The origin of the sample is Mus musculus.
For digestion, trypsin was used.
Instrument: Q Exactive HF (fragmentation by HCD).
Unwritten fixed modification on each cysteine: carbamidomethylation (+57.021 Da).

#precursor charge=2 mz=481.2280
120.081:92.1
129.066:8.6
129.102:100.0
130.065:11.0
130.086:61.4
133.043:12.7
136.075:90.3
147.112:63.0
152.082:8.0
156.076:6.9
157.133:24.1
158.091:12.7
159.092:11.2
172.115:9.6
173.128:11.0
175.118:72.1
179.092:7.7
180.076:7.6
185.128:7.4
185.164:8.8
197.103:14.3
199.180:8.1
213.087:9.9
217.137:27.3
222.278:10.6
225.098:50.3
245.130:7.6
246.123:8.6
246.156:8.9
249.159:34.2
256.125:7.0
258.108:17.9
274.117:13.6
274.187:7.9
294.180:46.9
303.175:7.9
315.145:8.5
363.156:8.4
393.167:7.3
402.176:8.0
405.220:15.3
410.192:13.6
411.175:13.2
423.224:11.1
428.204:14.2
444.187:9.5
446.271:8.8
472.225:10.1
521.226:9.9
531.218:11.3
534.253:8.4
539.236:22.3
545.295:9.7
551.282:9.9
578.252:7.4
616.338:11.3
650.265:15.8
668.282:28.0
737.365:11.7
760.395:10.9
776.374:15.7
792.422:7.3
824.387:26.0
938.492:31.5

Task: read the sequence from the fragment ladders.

A neutral mass of 960.441 Da follows from the precursor at m/z 481.2280 with charge 2+.

For the y series, read from the C-terminus and start from water plus a proton (19.018):
y1 147.112: +128.094 = K
y2 294.180: +147.068 = F
y3 423.224: +129.044 = E
y4 551.282: +128.058 = Q
y5 737.365: +186.083 = W
y6 824.387: +87.022 = S
Difference between MH+ and the last y ion: 137.06 = H

b-ion ladder, read starting at the N-terminus, from a single proton (1.007):
b2 225.098: +224.091 = a gap that fits H + S (order open)
b3 411.175: +186.077 = W
b4 539.236: +128.061 = Q
b5 668.282: +129.046 = E
The whole peptide (MH+ - H2O) lies 275.16 above the last b ion, matching a gap that fits F + K (order open)

Match: HSWQEFK, calculated mass 960.445 Da.

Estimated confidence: high
Fragment matches: {"147.112": "y1", "294.180": "y2", "423.224": "y3", "551.282": "y4", "737.365": "y5", "824.387": "y6", "225.098": "b2", "411.175": "b3", "539.236": "b4", "668.282": "b5", "129.102": "y1-H2O", "130.086": "y1-NH3", "534.253": "y4-NH3", "393.167": "b3-H2O", "521.226": "b4-H2O", "650.265": "b5-H2O", "197.103": "a2", "472.225": "precursor-H2O++", "246.123": "SW-CO internal", "258.108": "QE internal", "274.117": "SW internal", "315.145": "WQ internal", "402.176": "SWQ internal", "444.187": "WQE internal", "531.218": "SWQE internal", "120.081": "immonium F", "159.092": "immonium W"}